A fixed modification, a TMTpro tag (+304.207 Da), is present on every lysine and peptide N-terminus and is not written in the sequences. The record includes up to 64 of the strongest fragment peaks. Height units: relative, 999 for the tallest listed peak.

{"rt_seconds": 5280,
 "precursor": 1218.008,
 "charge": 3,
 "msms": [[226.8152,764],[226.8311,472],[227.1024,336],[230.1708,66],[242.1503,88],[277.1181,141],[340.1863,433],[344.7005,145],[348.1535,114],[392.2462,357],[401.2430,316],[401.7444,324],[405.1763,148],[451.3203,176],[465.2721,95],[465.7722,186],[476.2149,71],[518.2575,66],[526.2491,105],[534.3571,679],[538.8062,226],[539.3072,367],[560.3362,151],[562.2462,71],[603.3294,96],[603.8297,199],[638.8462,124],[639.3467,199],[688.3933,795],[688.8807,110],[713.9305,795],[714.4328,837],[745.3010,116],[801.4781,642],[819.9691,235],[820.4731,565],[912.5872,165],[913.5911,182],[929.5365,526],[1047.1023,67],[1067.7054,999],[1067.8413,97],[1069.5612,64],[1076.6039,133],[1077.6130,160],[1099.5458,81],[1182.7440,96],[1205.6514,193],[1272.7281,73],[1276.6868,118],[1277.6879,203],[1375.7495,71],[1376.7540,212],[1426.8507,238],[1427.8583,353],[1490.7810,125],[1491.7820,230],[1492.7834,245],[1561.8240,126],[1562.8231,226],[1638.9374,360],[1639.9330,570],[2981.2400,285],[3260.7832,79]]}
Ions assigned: 451.3203 = y1; 1067.7054 = y4; 534.3571 = y4²⁺; 1182.7440 = y5; 1426.8507 = y7; 713.9305 = y7²⁺; 1638.9374 = y9; 819.9691 = y9²⁺; 3260.7832 = y25; 392.2462 = b1; 560.3362 = b3; 688.3933 = b5; 801.4781 = b6; 929.5365 = b7; 1076.6039 = b8; 1205.6514 = b9; 1276.6868 = b10; 1375.7495 = b11; 1490.7810 = b12; 1561.8240 = b13; 227.1024 = int(PE); 242.1503 = int(IQ); 277.1181 = int(FE); 340.1863 = int(PEI); 348.1535 = int(FEA); 405.1763 = int(QFE); 476.2149 = int(QFEA); 518.2575 = int(IQFE); 714.4328 = y7²⁺+i; 1077.6130 = b8+i; 1427.8583 = y7+i; 1562.8231 = b13+i; 1639.9330 = y9+i
Assignment: SPAGAIQFEAVDAPEIIPDPFDPSKK, probability 99%
Mods: only the fixed ones
Calculated mass: 3651.0018 Da
Explained intensity: 62%
Cleavages seen: 16 of 25
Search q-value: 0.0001

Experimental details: The protein sample was treated with trypsin for digestion. Measurements were performed with Orbitrap Fusion Lumos as the instrument.